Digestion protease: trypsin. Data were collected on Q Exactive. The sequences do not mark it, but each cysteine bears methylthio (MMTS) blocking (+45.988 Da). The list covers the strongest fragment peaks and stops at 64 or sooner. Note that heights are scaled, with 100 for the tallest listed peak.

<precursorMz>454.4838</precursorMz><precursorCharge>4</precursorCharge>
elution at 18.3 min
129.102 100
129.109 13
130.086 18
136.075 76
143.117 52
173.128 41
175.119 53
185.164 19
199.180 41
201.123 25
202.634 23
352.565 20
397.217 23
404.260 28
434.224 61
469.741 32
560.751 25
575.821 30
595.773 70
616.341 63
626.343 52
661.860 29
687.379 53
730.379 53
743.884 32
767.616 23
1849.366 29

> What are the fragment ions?
ion	m/z
y1	175.119
y3	404.260
y3++	202.634
y5	616.341
y6	730.379
y7++	434.224
y8++	469.741
y10++	575.821
y11++	626.343
y12++	661.860
internal-TV-CO	173.128
internal-TV	201.123
imm(Y)	136.075

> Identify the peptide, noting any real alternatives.
ASGNYATVIAHNPDTKR (99%)

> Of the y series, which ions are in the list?
y1, y3, y5, y6, y7, y8, y10, y11 and y12.

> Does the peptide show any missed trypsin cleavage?
The number of missed sites is 1: after K16.

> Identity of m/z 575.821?
m/z 575.821 is due to y10++, that is, the last 10 residues (VIAHNPDTKR), charge 2+.

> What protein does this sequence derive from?
Large ribosomal subunit protein uL2 (LOC103514987, A0A1S3DB40), residues 129 to 145.